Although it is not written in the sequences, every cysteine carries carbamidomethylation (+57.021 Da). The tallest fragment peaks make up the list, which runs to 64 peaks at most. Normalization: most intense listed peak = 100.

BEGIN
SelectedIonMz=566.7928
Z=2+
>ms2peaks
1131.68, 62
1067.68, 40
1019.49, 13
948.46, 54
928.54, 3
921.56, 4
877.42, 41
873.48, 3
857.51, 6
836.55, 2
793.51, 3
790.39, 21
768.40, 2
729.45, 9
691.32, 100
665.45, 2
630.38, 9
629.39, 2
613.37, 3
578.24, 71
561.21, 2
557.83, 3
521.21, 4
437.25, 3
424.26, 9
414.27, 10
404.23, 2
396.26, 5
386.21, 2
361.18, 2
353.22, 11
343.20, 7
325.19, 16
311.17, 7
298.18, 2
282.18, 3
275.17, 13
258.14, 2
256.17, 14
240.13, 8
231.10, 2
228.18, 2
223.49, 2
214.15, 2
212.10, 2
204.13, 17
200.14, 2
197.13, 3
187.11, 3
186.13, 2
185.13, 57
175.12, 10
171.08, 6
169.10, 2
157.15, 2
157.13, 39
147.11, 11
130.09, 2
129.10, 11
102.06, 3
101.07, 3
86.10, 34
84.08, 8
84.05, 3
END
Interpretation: LAASVIGCGER [99%]
Calculated mass: 1131.5706 Da; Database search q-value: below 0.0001; Residues whose order the peaks leave open: G9-E10
Identified fragments:
84.05 Imm-E-H2O
86.10 Imm-L/I
102.06 Imm-E
157.13 a2
169.10 int. SV-H2O
175.12 y1
185.13 b2
187.11 int. SV
240.13 int. ASV-H2O
256.17 b3
258.14 int. ASV
325.19 b4-H2O
343.20 b4
361.18 y3
424.26 b5-H2O
521.21 y4
561.21 y5-NH3
578.24 y5
691.32 y6
790.39 y7
877.42 y8
948.46 y9
1019.49 y10

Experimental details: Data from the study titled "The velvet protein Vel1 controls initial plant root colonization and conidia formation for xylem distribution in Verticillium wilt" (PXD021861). Sampled organism(s): Verticillium dahliae JR2. The sample: strain: JR2; material: mycelium; medium: potato dextrose medium; time: 72 h growth; extract: GFP-Trap affinity pull-down. The peptides come from proteins digested with trypsin. Instrument for these spectra: Q Exactive HF. Fragments with a clear isotope pattern were recalculated as singly charged ions.